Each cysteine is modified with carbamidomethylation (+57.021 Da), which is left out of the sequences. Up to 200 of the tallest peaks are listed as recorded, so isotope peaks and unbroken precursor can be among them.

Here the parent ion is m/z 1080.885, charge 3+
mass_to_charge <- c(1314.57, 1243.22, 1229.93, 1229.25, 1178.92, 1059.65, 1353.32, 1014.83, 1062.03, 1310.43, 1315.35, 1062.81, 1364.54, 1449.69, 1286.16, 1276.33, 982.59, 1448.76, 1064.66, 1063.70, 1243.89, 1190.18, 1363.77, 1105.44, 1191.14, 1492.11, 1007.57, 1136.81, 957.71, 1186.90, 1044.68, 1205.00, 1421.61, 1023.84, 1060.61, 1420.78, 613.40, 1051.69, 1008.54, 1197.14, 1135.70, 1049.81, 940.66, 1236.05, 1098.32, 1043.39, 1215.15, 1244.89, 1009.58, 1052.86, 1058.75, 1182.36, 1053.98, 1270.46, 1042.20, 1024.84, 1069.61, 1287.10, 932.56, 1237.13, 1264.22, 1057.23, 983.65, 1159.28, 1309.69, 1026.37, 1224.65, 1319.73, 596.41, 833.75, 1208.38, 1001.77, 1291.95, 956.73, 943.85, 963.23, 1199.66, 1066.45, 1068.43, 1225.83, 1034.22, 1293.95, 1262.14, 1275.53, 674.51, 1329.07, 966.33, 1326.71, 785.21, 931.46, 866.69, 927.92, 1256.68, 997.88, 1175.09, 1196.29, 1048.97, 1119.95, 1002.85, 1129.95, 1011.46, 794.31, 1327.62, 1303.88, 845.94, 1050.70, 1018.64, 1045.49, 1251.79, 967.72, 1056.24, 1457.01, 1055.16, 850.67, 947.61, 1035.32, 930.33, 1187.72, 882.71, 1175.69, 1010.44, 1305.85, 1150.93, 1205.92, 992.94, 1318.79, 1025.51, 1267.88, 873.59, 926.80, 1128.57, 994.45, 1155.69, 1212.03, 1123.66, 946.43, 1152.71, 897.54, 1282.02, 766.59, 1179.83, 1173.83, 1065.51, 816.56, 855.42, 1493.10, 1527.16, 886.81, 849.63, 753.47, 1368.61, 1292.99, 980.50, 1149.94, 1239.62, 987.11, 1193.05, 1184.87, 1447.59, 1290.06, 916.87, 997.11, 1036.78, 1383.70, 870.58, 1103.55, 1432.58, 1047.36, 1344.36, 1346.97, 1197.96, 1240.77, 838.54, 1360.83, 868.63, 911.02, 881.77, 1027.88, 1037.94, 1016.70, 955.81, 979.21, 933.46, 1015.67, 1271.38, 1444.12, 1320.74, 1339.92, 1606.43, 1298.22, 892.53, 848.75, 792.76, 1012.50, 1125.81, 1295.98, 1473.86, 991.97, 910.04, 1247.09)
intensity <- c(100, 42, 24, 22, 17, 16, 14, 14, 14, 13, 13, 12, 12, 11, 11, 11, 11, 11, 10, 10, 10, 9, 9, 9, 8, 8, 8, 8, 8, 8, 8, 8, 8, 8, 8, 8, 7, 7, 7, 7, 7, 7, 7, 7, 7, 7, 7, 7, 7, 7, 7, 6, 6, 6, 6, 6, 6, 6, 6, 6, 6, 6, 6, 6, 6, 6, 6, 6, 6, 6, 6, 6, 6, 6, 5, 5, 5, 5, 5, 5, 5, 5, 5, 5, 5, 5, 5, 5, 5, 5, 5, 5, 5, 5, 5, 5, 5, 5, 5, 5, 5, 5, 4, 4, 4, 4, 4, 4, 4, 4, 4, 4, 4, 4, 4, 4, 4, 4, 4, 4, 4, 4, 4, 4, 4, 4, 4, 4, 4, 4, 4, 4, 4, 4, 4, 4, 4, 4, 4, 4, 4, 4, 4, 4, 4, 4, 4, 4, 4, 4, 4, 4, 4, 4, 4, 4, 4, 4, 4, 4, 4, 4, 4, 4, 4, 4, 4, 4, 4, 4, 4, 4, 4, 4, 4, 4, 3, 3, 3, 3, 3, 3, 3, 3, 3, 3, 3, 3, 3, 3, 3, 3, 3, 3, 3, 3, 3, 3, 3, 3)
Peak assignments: none
ID: unknown

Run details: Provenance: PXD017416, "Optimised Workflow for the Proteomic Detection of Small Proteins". The sample material stems from Bacillus subtilis subsp. subtilis str. 168. Experimental condition: strain: 168 trp+; material: cells (intracellular proteins); extract: Arg-C digest; method: LTQ Orbitrap Elite, CID. Fragmentation was carried out by CID. Fragment masses are of low resolution, good to about 0.5 m/z.